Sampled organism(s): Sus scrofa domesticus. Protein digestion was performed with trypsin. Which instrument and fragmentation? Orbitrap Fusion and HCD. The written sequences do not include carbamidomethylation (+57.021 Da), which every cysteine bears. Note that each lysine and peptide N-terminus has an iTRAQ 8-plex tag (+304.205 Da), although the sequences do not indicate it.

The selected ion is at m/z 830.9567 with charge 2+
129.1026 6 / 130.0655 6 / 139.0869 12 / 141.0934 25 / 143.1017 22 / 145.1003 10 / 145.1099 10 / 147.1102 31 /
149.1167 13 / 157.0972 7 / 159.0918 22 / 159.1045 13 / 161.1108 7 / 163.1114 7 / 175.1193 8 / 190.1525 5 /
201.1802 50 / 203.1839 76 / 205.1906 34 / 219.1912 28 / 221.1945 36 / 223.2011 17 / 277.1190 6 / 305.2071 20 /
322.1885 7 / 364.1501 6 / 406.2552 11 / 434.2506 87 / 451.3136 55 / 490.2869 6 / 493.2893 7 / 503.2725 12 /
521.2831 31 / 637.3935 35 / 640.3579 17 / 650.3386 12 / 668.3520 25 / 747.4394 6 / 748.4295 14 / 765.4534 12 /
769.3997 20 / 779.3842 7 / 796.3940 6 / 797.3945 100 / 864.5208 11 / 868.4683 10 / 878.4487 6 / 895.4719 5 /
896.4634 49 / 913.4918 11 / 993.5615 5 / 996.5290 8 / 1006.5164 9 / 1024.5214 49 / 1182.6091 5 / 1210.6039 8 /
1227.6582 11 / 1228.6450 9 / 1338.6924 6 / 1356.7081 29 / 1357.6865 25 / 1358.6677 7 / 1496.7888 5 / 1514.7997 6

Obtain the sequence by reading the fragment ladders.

With a charge of 2+, the precursor at m/z 830.9567 amounts to 1659.899 Da as a neutral molecule.

Beginning at water plus a proton (19.018), read the y ions from the C-terminus:
y1 451.3136: +432.2958 = K(+304.21)
y2 637.3935: +186.0799 = W
y3 765.4534: +128.0599 = Q
y4 864.5208: +99.0674 = V
y5 993.5615: +129.0407 = E
y7 1227.6582: +234.0967 = possibly A + Y, or F + S, or H + P (order not shown)
MH+ minus the last y ion: 433.25 = E with the terminal +304.21

b series read N-terminus first; origin at a proton (1.007):
b1 434.2506: +433.2433 = E with the terminal +304.21
b2 521.2831: +87.0325 = S
b3 668.3520: +147.0689 = F
b4 797.3945: +129.0425 = E
b5 896.4634: +99.0689 = V
b6 1024.5214: +128.0580 = Q
b7 1210.6039: +186.0825 = W
Last b ion to MH+ minus water: 432.29 = K(+304.21)

The matching peptide is ESFEVQWK; 1659.908 Da is its calculated mass.

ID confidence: 0.99
Matched peaks: {"imm W": 159.0918, "int. FE": 277.1190, "int. SFE": 364.1501, "a1": 406.2552, "b1": 434.2506, "y1": 451.3136, "a2": 493.2893, "b2-H2O": 503.2725, "b2": 521.2831, "y2": 637.3935, "a3": 640.3579, "b3-H2O": 650.3386, "b3": 668.3520, "y3-H2O": 747.4394, "y3-NH3": 748.4295, "y3": 765.4534, "a4": 769.3997, "b4-H2O": 779.3842, "b4": 797.3945, "y4": 864.5208, "a5": 868.4683, "b5-H2O": 878.4487, "b5": 896.4634, "y5": 993.5615, "a6": 996.5290, "b6-H2O": 1006.5164, "b6": 1024.5214, "a7": 1182.6091, "b7": 1210.6039, "y7": 1227.6582}